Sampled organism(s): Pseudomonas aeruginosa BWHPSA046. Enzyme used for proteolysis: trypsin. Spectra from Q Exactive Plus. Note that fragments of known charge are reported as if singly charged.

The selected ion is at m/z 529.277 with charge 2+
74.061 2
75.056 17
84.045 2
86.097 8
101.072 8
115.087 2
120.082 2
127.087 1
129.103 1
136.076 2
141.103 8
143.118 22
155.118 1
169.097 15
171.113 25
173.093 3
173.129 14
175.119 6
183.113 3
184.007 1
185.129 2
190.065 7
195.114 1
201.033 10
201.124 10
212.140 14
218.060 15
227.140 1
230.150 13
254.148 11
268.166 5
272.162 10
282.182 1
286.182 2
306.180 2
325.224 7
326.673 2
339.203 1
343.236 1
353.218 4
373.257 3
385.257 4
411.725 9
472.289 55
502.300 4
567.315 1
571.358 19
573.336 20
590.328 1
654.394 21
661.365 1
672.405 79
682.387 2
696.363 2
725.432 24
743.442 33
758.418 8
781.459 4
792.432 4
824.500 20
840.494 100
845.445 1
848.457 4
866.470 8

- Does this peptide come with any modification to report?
  Yes, it bears carbamidomethylation on C2.

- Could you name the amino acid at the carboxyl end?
  R, that is, arginine.

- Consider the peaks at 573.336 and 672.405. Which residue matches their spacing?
  Observed difference: 99.069. Matching residue: valine (V). Residue mass: 99.068.

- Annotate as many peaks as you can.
  175.119 y1 | 373.257 y3 | 502.300 y4 | 573.336 y5 | 672.405 y6 | 743.442 y7 | 840.494 y8 | 218.060 b2 | 654.394 y6-H2O | 725.432 y7-H2O | 190.065 a2 | 141.103 int(PA-CO) | 143.118 int(AV-CO) | 169.097 int(PA) | 171.113 int(AV) | 268.166 int(PAV) | 339.203 int(PAVA) | 567.315 int(PAVAEV) | 84.045 imm(E-H2O)

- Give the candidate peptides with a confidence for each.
  GC(cam)PAVAEVVR
Assignment confidence: confident